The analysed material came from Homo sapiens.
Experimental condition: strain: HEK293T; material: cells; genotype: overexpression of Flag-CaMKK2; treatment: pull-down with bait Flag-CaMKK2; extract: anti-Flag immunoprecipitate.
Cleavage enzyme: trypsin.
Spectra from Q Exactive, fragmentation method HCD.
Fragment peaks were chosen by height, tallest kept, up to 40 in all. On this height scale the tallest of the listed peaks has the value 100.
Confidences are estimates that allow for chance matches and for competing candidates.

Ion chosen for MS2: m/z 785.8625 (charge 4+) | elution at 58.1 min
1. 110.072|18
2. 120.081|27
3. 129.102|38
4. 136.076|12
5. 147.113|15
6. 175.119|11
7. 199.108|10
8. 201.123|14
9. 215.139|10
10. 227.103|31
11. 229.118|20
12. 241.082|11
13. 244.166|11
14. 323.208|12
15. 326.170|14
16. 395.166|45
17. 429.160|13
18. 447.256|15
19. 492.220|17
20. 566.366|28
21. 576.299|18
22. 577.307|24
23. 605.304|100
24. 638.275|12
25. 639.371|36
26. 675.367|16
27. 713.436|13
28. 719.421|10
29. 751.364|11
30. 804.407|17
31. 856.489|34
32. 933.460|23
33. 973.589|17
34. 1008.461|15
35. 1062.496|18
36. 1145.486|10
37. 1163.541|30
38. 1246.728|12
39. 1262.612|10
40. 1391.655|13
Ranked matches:
#1 HGAEPLPSEDENC(cam)TLVEVTEEEVENSVK, high, 90%
Modified residues: carbamidomethylation on C13
Chemical formula: C130H206N34O54S
Calculated mass: 3139.4139 Da
Cleavages seen: 13 of 27
Protein: Calcium/calmodulin-dependent protein kinase kinase 2 (CAMKK2, Q96RR4)
Location: 449-476
Species: Homo sapiens
Peak annotations: 110.072: immonium H | 129.102: y1-H2O | 147.113: y1 | 199.108: internal-EP-CO | 201.123: internal-VT | 215.139: internal-TL | 227.103: internal-EP | 229.118: internal-VE | 395.166: b4 | 429.160: internal-PSED | 447.256: y4 | 492.220: b5 | 576.299: y5 | 577.307: a6 | 605.304: b6 | 675.367: y6 | 804.407: y7 | 933.460: y8 | 1062.496: y9 | 1163.541: y10 | 1262.612: y11 | 1391.655: y12